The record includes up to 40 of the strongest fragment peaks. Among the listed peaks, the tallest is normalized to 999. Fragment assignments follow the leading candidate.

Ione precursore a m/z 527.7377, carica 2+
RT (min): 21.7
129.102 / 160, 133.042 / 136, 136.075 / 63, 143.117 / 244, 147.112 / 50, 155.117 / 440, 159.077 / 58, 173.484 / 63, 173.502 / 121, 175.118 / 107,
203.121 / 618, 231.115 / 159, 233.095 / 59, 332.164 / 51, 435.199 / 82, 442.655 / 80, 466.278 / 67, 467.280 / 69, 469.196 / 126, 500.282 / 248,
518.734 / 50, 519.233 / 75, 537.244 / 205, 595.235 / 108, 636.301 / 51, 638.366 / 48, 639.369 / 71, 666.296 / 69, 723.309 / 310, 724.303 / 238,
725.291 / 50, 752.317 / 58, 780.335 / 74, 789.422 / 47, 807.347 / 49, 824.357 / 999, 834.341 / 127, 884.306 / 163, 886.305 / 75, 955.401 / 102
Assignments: 175.118 (y1), 537.244 (y4), 666.296 (y5), 723.309 (y6), 824.357 (y7), 955.401 (y8), 231.115 (b2), 332.164 (b3), 519.233 (y4-H2O), 469.196 (y8-H2O^2), 203.121 (a2), 518.734 (precursor-H2O^2), 159.077 (TG internal), 233.095 (MT internal), 133.042 (Imm-C(cam))
Call: VMTGETC[+57.0215]TR 99%
Modified residues: carbamidomethylation on C7
Formula: C40H71N13O16S2
Precursor mass error: +2.4 ppm
Backbone bonds with an ion: 6 of 8
Protein match: Cytoplasmic tRNA 2-thiolation protein 2 (Ctu2, Q3U308)
Position in protein: 268-276
Taxon: Mus musculus
Observed mass: 1053.461 Da
Stretches of unproven order: T6-T8

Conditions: The sample was obtained from Mus musculus. The study asks why tumor-associated macrophages cross-present antigens poorly, linking this to hyperactive lysosomal cysteine protease activity, and tests a lysosome-targeted DNA nanodevice (E64-DNA) that inhibits these proteases in mouse tumor models. Proteomics compared whole-cell lysates of M1 and M2 bone marrow-derived macrophages and sorted M1-like and M2-like tumor-associated macrophages. Proteins were digested with trypsin. Instrument and fragmentation method: Orbitrap Fusion Lumos, HCD.